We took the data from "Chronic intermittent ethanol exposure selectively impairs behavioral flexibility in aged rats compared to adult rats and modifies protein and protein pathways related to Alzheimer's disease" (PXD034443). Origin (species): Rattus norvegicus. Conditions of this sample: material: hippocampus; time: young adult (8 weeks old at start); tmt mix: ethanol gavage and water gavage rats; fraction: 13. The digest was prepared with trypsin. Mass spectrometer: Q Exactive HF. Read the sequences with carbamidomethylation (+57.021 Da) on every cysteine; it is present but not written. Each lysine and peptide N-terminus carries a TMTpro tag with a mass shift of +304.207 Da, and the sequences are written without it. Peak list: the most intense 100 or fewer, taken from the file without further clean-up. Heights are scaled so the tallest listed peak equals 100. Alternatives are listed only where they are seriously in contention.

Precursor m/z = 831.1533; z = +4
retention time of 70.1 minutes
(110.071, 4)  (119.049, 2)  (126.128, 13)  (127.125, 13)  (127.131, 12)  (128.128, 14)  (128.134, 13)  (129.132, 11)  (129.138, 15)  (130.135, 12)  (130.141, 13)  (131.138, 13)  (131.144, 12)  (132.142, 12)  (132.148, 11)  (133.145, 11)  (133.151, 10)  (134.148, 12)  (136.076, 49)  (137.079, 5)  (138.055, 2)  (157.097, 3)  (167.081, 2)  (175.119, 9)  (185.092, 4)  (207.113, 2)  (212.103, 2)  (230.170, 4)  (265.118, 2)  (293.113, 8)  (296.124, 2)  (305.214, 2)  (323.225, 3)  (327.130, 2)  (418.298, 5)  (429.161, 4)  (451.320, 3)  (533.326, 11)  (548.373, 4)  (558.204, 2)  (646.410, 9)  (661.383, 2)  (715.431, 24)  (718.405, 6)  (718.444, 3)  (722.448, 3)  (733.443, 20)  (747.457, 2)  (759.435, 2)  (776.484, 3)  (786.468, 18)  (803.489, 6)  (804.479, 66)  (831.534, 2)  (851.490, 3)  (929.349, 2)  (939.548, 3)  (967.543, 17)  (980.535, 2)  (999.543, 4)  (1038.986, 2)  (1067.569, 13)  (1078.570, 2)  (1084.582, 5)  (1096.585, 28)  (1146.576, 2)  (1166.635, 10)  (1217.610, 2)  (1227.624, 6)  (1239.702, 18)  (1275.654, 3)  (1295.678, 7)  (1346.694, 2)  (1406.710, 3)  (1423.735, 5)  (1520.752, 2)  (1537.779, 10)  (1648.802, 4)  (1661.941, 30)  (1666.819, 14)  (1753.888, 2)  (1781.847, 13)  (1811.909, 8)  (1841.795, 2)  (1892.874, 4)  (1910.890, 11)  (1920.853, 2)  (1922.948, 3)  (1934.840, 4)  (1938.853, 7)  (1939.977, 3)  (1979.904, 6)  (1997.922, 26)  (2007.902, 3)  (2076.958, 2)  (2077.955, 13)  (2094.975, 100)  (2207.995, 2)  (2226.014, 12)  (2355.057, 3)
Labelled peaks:
  175.119 y1 +R
  722.448 y3 +KD
  851.490 y4 +E
  980.535 y5 +E
  1067.569 y6 +S
  1166.635 y7 +V
  1295.678 y8 +E
  1423.735 y9 +Q
  1537.779 y10 +N
  1666.819 y11 +E
  1781.847 y12 +D
  1910.890 y13 +E
  1997.922 y14 +S
  2094.975 y15 +P
  2226.014 y16 +M
  2355.057 y17 +E
  418.298 b1 +L
  533.326 b2 +D
  646.410 b3 +L
  733.443 b4 +S
  804.479 b5 +A
  967.543 b6 +Y
  1096.585 b7 +E
  1227.624 b8 +M
  1406.710 y9-NH3
  1520.752 y10-NH3
  1648.802 y11-H2O
  1892.874 y13-H2O
  1979.904 y14-H2O
  2076.958 y15-H2O
  2077.955 y15-NH3
  1038.986 y15-H2O^2+
  2207.995 y16-H2O
  715.431 b4-H2O
  786.468 b5-H2O
  1078.570 b7-H2O
  776.484 a5
  939.548 a6
  157.097 int(PS-CO)
  167.081 int(PS-H2O)
  185.092 int(PS)
  265.118 int(YE-CO)
  293.113 int(YE)
  429.161 int(PSED)
  558.204 int(PSEDE)
  136.076 imm. Y
  305.214 intact tag
  126.128 tag reporter
  127.125 tag reporter
  127.131 tag reporter
  128.128 tag reporter
  128.134 tag reporter
  129.132 tag reporter
  129.138 tag reporter
  130.135 tag reporter
  130.141 tag reporter
  131.138 tag reporter
  131.144 tag reporter
  132.142 tag reporter
  132.148 tag reporter
  133.145 tag reporter
  133.151 tag reporter
  134.148 tag reporter
  137.079 imm. Y 13C
Proposed sequence: LDLSAYEMPSEDENQEVSEEKDR (99%)
Modifications: only the fixed ones | Elemental formula: C127[13C]14H223N31[15N]4O54S | Calculated mass: 3320.5851 Da | Matched intensity: 83% | Cleavages seen: 21 of 22 | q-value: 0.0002 | Source protein: WD repeat-containing protein 81 (Wdr81, D4A929) | Location: 297-319 | Species: Rattus norvegicus
Likely also present: VETLHDFEAANSDELTLQR, 3+, precursor 831.42. Ions: b4 747.457, y6 759.435, b6 999.543, y10 1146.576, y11 1217.610, b8 1275.654, b9 1346.694